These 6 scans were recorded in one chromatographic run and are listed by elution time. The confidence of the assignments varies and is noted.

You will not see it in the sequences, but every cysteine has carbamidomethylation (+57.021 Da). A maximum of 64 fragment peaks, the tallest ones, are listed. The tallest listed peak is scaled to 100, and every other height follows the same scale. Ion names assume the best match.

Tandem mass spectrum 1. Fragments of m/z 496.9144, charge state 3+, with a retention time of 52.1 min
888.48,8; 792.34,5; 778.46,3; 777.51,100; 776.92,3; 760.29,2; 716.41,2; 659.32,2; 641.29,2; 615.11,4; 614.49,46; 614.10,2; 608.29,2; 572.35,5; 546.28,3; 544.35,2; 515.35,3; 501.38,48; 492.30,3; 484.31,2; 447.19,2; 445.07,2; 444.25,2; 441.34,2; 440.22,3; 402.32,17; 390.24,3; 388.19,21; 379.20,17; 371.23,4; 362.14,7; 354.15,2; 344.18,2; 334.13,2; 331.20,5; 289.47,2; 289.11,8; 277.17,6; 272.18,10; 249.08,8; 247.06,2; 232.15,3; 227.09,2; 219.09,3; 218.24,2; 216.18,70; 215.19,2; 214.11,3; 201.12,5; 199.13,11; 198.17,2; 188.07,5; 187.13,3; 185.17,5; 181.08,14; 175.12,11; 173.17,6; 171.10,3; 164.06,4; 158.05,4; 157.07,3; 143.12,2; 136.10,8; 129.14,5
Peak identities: 175.12 (y(1)), 232.15 (y(2)), 331.20 (y(3)), 402.32 (y(4)), 515.35 (y(5)), 544.35 (b(10)^2+), 546.28 (b(4)), 572.35 (y(6)), 716.41 (y(8))
Call: FCHTINGSGLAVGR 0.90
Mods: only the fixed ones
Elemental formula: C63H101N21O19S
Precursor error: -6.0 ppm
Species: Prymnesium parvum
Observed mass: 1487.721 Da

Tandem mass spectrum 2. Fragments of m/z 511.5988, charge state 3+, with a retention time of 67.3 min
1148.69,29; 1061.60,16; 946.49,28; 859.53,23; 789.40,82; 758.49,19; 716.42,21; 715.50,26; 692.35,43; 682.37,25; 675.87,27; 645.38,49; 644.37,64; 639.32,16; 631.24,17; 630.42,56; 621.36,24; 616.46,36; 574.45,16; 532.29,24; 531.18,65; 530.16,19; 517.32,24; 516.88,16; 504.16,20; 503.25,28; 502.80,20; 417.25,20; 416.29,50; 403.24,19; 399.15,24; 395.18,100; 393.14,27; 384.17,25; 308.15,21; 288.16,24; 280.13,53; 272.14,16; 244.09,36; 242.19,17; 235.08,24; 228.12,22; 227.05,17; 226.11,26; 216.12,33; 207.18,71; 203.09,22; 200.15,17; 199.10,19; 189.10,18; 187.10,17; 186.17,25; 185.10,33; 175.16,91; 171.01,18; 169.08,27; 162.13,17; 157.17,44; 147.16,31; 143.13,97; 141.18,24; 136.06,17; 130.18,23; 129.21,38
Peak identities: 129.21 (b(3)^2+), 143.13 (b(2)), 157.17 (y(1)-H2O), 175.16 (y(1)), 288.16 (y(2)), 416.29 (y(3)), 531.18 (y(4) or y(9)^2+), 574.45 (y(10)^2+), 639.32 (y(11)^2+), 644.37 (y(5))
Call: AANESDSTILDKLR 0.99
Mods: none
Elemental formula: C63H109N19O25
Precursor error: -6.3 ppm
Species: Prymnesium parvum
Observed mass: 1531.775 Da

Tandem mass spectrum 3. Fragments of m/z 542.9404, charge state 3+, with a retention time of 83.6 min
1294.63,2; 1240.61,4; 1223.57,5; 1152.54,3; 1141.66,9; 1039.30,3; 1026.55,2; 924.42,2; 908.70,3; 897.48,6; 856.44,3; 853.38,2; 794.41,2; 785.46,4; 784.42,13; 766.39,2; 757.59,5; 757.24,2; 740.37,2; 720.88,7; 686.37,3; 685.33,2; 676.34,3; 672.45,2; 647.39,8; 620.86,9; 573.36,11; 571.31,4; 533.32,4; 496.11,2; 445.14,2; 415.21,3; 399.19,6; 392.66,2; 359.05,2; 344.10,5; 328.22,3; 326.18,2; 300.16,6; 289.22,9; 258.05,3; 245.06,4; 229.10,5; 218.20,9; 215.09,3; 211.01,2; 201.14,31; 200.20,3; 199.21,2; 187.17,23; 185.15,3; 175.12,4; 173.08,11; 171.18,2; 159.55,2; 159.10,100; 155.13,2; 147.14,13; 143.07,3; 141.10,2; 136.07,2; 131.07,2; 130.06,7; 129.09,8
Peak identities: 129.09 (y(1)-H2O), 147.14 (y(1)), 159.10 (a(2)), 187.17 (b(2)), 200.20 (y(2)-H2O), 201.14 (y(2)-NH3), 218.20 (y(2)), 289.22 (y(3)), 533.32 (y(5)), 571.31 (y(10)^2+), 573.36 (a(6)), 620.86 (y(11)^2+), 647.39 (y(6)), 676.34 (y(12)-H2O^2+), 685.33 (y(12)^2+), 720.88 (y(13)^2+), 784.42 (y(7)), 785.46 (y(7) isotope), 897.48 (y(8)), 1026.55 (y(9)), 1141.66 (y(10)), 1240.61 (y(11))
Call: SVAEVDELHNMLAAK 0.99
Mods: none
Elemental formula: C69H115N19O24S
Precursor error: -5.5 ppm
Species: Prymnesium parvum
Observed mass: 1625.799 Da

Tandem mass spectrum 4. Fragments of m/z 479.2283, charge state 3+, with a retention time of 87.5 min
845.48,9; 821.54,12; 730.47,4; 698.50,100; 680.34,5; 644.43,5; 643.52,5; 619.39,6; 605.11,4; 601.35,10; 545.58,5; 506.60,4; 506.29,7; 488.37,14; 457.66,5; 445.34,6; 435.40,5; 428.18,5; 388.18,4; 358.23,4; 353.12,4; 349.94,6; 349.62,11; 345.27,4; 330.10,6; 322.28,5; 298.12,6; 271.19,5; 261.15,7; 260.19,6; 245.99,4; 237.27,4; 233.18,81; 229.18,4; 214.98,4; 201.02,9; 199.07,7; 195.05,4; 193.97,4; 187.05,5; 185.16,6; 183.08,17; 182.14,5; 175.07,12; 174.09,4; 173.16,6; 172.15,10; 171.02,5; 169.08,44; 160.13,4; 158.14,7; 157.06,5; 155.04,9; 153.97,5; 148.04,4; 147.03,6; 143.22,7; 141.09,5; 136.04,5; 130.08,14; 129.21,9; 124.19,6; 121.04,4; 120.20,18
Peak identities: 120.20 (imm. F), 172.15 (a(2)), 175.07 (y(1)), 182.14 (b(2)-H2O), 183.08 (b(2)-NH3), 435.40 (y(3)), 445.34 (y(7)^2+), 488.37 (y(4)-H2O), 506.29 (y(4)), 643.52 (y(5))
Call: QAFAEDMHALFR 0.90
Mods: none
Elemental formula: C64H94N18O18S
Precursor error: -5.8 ppm
Species: Prymnesium parvum
Observed mass: 1434.663 Da

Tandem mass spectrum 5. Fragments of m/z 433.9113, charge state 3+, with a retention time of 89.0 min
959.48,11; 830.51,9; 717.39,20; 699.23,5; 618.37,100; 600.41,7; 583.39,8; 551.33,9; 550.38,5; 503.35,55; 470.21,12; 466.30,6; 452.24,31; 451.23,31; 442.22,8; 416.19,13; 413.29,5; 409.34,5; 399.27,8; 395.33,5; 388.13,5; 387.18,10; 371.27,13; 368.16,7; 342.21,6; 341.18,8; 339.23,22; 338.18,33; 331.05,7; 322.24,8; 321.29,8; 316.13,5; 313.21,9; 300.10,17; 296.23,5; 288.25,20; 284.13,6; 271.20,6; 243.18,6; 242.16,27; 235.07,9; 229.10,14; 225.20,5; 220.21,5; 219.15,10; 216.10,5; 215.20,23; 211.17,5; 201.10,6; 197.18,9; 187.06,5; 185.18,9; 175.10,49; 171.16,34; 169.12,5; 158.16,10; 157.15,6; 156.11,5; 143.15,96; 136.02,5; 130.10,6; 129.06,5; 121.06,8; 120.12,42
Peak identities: 143.15 (a(2)), 157.15 (y(1)-H2O), 158.16 (y(1)-NH3), 171.16 (b(2)), 175.10 (y(1)), 242.16 (b(3)), 271.20 (y(2)-NH3), 288.25 (y(2)), 313.21 (a(4)), 341.18 (b(4)), 399.27 (b(8)^2+ or y(3)-NH3), 416.19 (y(3)), 452.24 (b(5)-H2O), 470.21 (b(5)), 503.35 (y(4)), 583.39 (b(6)), 600.41 (y(5)-H2O), 618.37 (y(5)), 717.39 (y(6)), 830.51 (y(7)), 959.48 (y(8))
Call: GLAVELVDSQLR 0.99
Mods: none
Elemental formula: C56H98N16O19
Precursor error: -5.6 ppm
Species: Prymnesium parvum
Observed mass: 1298.712 Da

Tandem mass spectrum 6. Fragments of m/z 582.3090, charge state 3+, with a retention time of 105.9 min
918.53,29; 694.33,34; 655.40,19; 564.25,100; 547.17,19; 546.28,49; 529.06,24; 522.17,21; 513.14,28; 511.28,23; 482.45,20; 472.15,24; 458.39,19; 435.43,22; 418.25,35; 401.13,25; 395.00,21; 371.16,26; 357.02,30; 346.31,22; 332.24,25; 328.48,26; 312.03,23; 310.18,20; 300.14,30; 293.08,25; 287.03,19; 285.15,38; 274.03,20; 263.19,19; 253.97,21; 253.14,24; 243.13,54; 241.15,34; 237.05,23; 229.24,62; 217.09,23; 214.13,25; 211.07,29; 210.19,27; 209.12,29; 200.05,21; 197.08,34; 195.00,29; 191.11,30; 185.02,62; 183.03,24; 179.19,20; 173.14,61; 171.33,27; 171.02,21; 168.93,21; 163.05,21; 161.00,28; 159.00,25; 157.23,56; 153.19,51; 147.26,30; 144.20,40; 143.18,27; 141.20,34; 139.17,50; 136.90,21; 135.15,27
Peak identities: 139.17 (b(2)-H2O), 157.23 (b(2) or y(1)-H2O), 310.18 (y(6)^2+ or b(6)^2+), 401.13 (b(4)-H2O), 564.25 (y(11)^2+ or b(11)^2+)
Call: VGM[+15.9949]DSLVVVPISQASAR 0.35
Observed mass: 1743.905 Da

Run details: The sample originates from Prymnesium parvum. The sample: strain: 12B1; material: lyophilized cell pellet; extract: tryptic peptides (urea/SDS lysate). Digestion protease: trypsin. The fragmentation method was HCD, and the measurements were made on Orbitrap Fusion. The fragment scans are low resolution (about ±0.5 m/z).